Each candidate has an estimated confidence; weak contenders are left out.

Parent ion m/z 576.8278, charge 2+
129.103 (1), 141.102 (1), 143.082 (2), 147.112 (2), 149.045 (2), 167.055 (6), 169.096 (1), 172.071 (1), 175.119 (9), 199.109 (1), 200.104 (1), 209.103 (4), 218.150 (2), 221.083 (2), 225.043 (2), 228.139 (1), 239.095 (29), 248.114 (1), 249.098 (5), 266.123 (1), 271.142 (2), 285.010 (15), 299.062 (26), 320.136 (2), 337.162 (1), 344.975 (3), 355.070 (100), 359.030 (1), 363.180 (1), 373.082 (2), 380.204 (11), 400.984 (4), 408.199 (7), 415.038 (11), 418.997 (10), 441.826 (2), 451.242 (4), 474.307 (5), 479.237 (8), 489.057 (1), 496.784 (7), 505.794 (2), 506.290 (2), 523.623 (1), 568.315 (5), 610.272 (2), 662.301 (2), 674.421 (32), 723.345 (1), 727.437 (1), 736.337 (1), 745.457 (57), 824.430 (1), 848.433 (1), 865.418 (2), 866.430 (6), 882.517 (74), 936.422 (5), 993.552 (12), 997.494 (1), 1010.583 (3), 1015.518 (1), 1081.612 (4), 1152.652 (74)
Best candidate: AAQHAVTSVLR - 0.99
Chemical formula: C49H85N17O15
Monoisotopic mass: 1151.6411 Da
Share of listed intensity explained: 54%
Cleavages seen: 7 of 10
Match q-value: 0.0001
Observed mass: 1151.641 Da
Order not shown by the fragments: V6-T7, S8-L10
Interpreted peaks:
143.082 → b2
175.119 → y1
271.142 → b3
337.162 → AQH internal
380.204 → a4
408.199 → b4
451.242 → a5
474.307 → y4
479.237 → b5
496.784 → y9-H2O(2+)
505.794 → y9(2+)
568.315 → precursor-NH3(2+)
674.421 → y6
727.437 → y7-H2O
745.457 → y7
848.433 → b9-NH3
882.517 → y8
993.552 → y9-NH3
1010.583 → y9
1081.612 → y10
1152.652 → precursor

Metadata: The study covers Spodoptera frugiperda and Trichoplusia ni. The proteins underwent trypsin digestion. The peak lists were processed by MaxQuant, which moves fragments of known charge to their 1+ m/z.